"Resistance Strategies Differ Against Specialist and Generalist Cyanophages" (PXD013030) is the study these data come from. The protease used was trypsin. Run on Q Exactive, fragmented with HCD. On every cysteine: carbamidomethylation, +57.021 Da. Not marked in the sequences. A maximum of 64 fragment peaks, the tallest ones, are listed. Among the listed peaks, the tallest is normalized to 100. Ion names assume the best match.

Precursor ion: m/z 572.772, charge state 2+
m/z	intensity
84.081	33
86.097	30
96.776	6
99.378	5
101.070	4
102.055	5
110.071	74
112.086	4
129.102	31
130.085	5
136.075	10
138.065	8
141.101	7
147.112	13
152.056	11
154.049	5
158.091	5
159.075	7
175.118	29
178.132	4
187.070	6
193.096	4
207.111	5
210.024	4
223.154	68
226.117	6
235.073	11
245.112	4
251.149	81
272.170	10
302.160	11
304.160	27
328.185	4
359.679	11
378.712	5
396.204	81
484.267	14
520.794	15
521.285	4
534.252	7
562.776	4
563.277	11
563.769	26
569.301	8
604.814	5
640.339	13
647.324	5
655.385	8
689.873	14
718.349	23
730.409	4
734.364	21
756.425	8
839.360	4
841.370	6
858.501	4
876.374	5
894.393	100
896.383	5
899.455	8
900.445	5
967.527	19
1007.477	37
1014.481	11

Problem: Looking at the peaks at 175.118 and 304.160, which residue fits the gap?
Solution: The spacing comes out at 129.042. That corresponds to glutamate (E), residue mass 129.043.

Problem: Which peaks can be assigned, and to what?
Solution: 86.097 = Imm-L/I, 102.055 = Imm-E, 110.071 = Imm-H, 112.086 = Imm-R-NH3, 158.091 = y1-NH3, 175.118 = y1, 223.154 = a2, 251.149 = b2, 304.160 = y2, 534.252 = y4, 563.769 = prec-H2O++, 734.364 = y6, 894.393 = y7, 1007.477 = y8

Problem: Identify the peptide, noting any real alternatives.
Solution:
1. HLCSLTEER: almost certain